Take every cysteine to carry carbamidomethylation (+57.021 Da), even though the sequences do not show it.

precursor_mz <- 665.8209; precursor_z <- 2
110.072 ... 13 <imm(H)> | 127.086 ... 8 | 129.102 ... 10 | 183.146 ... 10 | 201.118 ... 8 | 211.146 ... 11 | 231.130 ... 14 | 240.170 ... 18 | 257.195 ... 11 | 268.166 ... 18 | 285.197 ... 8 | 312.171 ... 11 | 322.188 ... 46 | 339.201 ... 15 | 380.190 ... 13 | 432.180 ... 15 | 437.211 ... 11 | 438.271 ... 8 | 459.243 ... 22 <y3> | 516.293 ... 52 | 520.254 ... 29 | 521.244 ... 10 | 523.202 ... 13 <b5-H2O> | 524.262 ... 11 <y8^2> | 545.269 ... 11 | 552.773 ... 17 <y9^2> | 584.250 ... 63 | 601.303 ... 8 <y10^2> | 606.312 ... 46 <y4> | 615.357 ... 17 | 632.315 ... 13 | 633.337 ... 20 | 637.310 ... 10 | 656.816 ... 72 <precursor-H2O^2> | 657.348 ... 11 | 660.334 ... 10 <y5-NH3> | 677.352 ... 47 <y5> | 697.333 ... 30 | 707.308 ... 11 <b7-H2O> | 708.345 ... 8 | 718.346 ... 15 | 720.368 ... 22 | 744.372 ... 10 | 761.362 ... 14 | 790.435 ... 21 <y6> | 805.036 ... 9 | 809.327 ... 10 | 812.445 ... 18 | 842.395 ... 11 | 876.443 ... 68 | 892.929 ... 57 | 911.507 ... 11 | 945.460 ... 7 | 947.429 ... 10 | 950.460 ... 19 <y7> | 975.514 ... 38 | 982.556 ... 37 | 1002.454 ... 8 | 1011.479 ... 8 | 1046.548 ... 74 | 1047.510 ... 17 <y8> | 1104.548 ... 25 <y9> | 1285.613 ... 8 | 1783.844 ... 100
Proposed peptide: EPGPCLAFFHR
Match confidence: 99%
Chemical formula: C61H87N17O15S
Monoisotopic mass: 1329.6288 Da
Mass error: -1.2 ppm
Matched intensity: 25%
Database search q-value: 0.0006
Precursor neutral mass: 1329.627 Da

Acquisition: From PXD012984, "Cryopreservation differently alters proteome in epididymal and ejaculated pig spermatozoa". The analysed material came from Sus scrofa domesticus. Conditions of this sample: material: spermatozoa. Enzymatic digestion was performed using trypsin. Acquired on TripleTOF 5600.